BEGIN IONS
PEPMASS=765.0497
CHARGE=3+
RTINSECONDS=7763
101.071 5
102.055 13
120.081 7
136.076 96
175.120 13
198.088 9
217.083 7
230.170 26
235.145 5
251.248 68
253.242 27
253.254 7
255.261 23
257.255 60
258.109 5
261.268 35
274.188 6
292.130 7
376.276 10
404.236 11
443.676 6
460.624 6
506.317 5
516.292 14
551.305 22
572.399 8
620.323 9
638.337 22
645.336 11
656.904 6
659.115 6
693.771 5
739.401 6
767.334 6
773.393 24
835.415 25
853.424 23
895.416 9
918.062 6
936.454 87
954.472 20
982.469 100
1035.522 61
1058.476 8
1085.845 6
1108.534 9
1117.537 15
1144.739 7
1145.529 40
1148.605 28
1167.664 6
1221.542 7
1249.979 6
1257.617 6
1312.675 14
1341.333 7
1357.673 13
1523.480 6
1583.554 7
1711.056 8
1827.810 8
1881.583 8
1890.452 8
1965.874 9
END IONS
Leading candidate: (tmt)-SSFSQSEYLVYQENQVR
Assignment confidence: 99%
Theoretical neutral mass: 2292.1225 Da | Error: +2.1 ppm | Cleavages seen: 13 of 16 | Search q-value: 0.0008 | Order not shown by the fragments: S1-S2, Q5-S6, N14-Q15
Peak identities: 101.071 -> imm(Q), 102.055 -> imm(E), 120.081 -> imm(F), 136.076 -> imm(Y), 175.120 -> y1, 217.083 -> internal-SE, 230.170 -> tag ion, 258.109 -> internal-QE, 274.188 -> y2, 292.130 -> internal-YQ, 404.236 -> b2, 516.292 -> y4, 551.305 -> b3, 620.323 -> b4-H2O, 638.337 -> b4, 645.336 -> y5, 773.393 -> y6, 835.415 -> b6-H2O, 853.424 -> b6, 936.454 -> y7, 954.472 -> a7, 982.469 -> b7, 1035.522 -> y8, 1117.537 -> a8, 1145.529 -> b8, 1148.605 -> y9, 1357.673 -> b10

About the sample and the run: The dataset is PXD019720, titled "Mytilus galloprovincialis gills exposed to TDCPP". The sample is from Mytilus galloprovincialis. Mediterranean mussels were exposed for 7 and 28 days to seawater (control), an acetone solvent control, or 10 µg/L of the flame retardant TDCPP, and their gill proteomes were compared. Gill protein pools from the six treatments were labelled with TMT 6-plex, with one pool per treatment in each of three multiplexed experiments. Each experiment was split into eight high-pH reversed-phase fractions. Conditions of this sample: run type: fraction series; material: gills; mixed conditions: control, solvent control (acetone) and TDCPP 10 µg/L at 7 and 28 days; extract: high pH reversed-phase peptide fraction; fraction: fraction 3. Protein digestion was performed with trypsin. Acquisition was done on LTQ Orbitrap Elite.